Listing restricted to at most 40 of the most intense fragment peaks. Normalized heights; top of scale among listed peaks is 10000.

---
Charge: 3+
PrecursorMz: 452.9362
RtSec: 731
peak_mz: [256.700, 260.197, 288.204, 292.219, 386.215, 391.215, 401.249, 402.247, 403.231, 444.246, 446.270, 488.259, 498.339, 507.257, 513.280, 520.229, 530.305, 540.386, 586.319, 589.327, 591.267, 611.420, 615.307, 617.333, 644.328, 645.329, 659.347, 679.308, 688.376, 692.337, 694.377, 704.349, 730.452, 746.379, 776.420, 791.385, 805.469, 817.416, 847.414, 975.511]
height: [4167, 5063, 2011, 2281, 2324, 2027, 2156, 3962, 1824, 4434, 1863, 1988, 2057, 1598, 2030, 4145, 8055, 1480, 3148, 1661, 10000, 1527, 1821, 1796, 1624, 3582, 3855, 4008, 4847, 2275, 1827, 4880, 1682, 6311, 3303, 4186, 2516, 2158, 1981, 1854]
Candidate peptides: {"KKAVLASEQNLR": "99%"}
Modified residues: none | Explained intensity: 25% | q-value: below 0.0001 | Protein match: Large ribosomal subunit protein bL9 (rplI, Q1D289) | Location: 34-45 | Species: Myxococcus xanthus
Annotated peaks: 288.20 = y2, 402.25 = y3, 513.28 = y4-NH3, 530.31 = y4, 540.39 = b5, 611.42 = b6, 659.35 = y5, 746.38 = y6, 817.42 = y7
Another precursor seems to contribute: LSIAANC(+57.02)R (2+), giving 520.23 = y4, 591.27 = y5, 704.35 = y6, 791.39 = y7

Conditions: The sample is from Myxococcus xanthus. Cells with biotin 100 µM and cephalexin 35 µg/ml for 4 h; RIPA lysis, streptavidin bead enrichment, on-bead trypsin digest, C18 desalting; nanoLC C18 40 min gradient, Orbitrap Exploris 480, data-dependent acquisition. Sample conditions: material: cells; treatment: biotin 100 µM and cephalexin 35 µg/ml; time: 4 h; medium: 1% CTT liquid medium; extract: streptavidin enrichment of biotinylated proteins, on-bead tryptic digest. The peptides result from digestion with trypsin. Spectra from Orbitrap Exploris 480, fragmentation method HCD.